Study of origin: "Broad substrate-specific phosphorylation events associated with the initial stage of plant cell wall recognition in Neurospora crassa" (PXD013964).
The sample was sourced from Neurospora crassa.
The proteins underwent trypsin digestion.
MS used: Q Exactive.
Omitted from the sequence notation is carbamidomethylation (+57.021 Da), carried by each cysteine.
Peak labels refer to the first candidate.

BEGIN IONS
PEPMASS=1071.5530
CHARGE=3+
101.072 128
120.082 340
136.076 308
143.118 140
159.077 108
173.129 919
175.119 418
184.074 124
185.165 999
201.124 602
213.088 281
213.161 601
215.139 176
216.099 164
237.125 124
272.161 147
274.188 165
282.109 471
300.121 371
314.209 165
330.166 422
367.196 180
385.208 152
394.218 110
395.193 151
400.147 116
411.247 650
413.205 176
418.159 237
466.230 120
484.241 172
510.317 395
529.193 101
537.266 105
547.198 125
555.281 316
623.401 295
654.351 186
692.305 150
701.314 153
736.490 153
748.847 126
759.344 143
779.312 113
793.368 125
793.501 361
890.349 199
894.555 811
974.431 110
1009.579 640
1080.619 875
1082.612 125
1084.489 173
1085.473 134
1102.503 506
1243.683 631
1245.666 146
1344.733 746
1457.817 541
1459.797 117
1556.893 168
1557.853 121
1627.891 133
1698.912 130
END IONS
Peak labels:
101.072  Q immonium
136.076  Y immonium
159.077  int TG
173.129  int VT-28
175.119  y1
185.165  a2
201.124  int VT
213.088  int PD
213.161  b2
215.139  int LT
216.099  int SQ
272.161  int SIA
274.188  y2
282.109  int PDS-18
300.121  int PDS
314.209  b3
394.218  y3-17
411.247  y3
413.205  int PDSI
484.241  int PDSIA
510.317  y4
555.281  int PDSIAA
623.401  y5
736.490  y6
759.344  b8
793.501  y7
894.555  y8
1009.579  y9
1080.619  y10
1084.489  b11-18
1085.473  b11-17
1102.503  b11
1243.683  y11
1344.733  y12
1457.817  y13
1556.893  y14
Sequence: IVTGGSDESQQPDSIAAVLTYADTGLLVHVR, 0.99
Molecular formula: C139H226N38O49; Error: +0.3 ppm; Explained intensity: 76%; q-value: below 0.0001; Source protein: NAD binding Rossmann fold oxidoreductase (NCU08882, Q7S754); Location: 214-244; Protein's organism: Neurospora crassa; Order not fixed by the main ion series: I1-V2, G4-E8, S9-Q11, P12-A17